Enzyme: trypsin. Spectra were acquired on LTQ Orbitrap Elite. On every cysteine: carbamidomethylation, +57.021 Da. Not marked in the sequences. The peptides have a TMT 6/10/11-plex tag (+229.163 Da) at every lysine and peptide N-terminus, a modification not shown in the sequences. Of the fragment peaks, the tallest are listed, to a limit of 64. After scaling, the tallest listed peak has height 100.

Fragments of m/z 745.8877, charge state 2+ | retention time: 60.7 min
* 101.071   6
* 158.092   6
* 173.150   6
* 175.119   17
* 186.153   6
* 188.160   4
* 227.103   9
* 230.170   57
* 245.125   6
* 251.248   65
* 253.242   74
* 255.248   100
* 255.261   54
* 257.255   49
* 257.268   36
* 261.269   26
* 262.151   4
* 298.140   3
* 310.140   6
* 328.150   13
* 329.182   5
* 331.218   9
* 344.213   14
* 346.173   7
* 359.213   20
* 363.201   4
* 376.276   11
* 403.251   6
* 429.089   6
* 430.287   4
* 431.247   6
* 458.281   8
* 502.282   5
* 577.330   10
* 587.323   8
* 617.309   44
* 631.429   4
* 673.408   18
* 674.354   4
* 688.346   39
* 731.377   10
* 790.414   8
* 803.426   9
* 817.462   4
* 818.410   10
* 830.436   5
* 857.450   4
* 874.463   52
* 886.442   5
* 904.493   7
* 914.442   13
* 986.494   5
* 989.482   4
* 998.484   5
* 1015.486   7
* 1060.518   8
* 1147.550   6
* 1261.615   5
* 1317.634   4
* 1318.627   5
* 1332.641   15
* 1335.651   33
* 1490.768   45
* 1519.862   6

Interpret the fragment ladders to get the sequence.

With a charge of 2+, the precursor at m/z 745.8877 amounts to 1489.761 Da as a neutral molecule.

Start at 19.018 (water plus a proton) and follow the y series from the C-terminus:
y1 175.119: +156.101 = R
y2 262.151: +87.032 = S
y3 363.201: +101.050 = T
y5 577.330: +214.129 = a gap that fits L/I + T (order open)
y7 803.426: +226.096 = a gap that fits E + P (order open)
y8 874.463: +71.037 = A
y9 989.482: +115.019 = D
y10 1060.518: +71.036 = A
y11 1147.550: +87.032 = S
From the end of the y ladder to the whole peptide (MH+): 343.22 = N with the terminal +229.16

b series from the N-terminal end, starting value H+ (1.007):
b1 344.213: +343.206 = N with the terminal +229.16
b2 431.247: +87.034 = S
b3 502.282: +71.035 = A
b4 617.309: +115.027 = D
b5 688.346: +71.037 = A
b7 914.442: +226.096 = a gap that fits E + P (order open)
b8 1015.486: +101.044 = T

The complement of y 363.201 lies 113.09 from b 1015.486: L/I

Sequence with mass gaps: NSADA{226.096}TLTSR. Any L could be I.

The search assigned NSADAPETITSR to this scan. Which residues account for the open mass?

Gap 226.096 -> PE (226.095)
Whole peptide: calculated 1489.758 Da, measured 1489.761.

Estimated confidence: 0.99
What each peak is: y1-NH3 = 158.092, y1 = 175.119, tag ion = 230.170, y2-NH3 = 245.125, y2 = 262.151, APE internal = 298.140, PET-H2O internal = 310.140, PET internal = 328.150, b1 = 344.213, y3-NH3 = 346.173, y3 = 363.201, a2 = 403.251, b2 = 431.247, b3 = 502.282, y5 = 577.330, b4 = 617.309, b5 = 688.346, y7 = 803.426, y8 = 874.463, a7 = 886.442, b7 = 914.442, y9 = 989.482, b8 = 1015.486, y10 = 1060.518, y11 = 1147.550, p = 1490.768
Further peaks fit a co-eluting peptide: EVESGSPAEK (2+, m/z 745.91): y1 = 376.276, b2 = 458.281, b3 = 587.323, y4 = 673.408, b4 = 674.354, b5 = 731.377, y6 = 817.462, b6 = 818.410, y7 = 904.493, b8 = 986.494